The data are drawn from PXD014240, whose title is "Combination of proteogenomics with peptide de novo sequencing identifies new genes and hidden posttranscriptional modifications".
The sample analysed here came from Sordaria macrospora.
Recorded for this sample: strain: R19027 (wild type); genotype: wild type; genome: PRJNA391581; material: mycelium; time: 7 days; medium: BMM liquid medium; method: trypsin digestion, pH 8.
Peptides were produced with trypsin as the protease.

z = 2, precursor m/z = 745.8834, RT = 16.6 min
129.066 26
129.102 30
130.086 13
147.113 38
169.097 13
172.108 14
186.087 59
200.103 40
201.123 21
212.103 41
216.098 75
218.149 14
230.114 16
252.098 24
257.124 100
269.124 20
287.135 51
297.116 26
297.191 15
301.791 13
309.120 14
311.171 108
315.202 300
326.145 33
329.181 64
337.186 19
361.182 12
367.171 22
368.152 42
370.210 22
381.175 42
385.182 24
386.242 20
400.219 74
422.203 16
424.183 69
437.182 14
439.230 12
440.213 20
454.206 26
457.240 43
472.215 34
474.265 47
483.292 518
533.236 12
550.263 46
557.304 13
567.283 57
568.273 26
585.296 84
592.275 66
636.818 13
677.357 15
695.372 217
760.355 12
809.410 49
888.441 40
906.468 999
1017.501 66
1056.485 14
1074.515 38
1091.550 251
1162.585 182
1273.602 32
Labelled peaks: 147.11 [y1]; 218.15 [y2]; 315.20 [y3]; 386.24 [y4]; 483.29 [y5]; 695.37 [y7]; 809.41 [y8]; 906.47 [y9]; 1091.55 [y11]; 1162.59 [y12]; 201.12 [b2]; 329.18 [b3]; 400.22 [b4]; 457.24 [b5]; 585.30 [b6]; 129.10 [y1-H2O]; 130.09 [y1-NH3]; 297.19 [y3-H2O]; 677.36 [y7-H2O]; 1017.50 [y10-NH3]; 1074.52 [y11-NH3]; 636.82 [y13-H2O 2+]; 311.17 [b3-H2O]; 439.23 [b5-H2O]; 440.21 [b5-NH3]; 567.28 [b6-H2O]; 568.27 [b6-NH3]; 557.30 [a6]; 129.07 [internal AG]; 169.10 [internal PA]; 172.11 [internal QA-CO]; 186.09 [internal GQ]; 200.10 [internal QA]; 212.10 [internal PN]; 216.10 [internal SQ]; 257.12 [internal QAG]; 269.12 [internal SQA-H2O]; 287.14 [internal SQA]; 337.19 [internal PAPA]; 381.18 [internal PDPA]; 385.18 [internal QAGQ]; 424.18 [internal PNPD]; 592.28 [internal PNPDPA]
Sequences that fit:
1. LSQAGQPNPDPAPAK [99%]
Molecular formula: C64H103N19O22
Monoisotopic mass: 1489.7525 Da
Error: -0.2 ppm
Backbone bonds with an ion: 12 of 14
Protein match: protein disulfide-isomerase (SMACR_01494, A0A8S8ZG83)
Organism: Sordaria macrospora
Peptide ends: one end was not made by the enzyme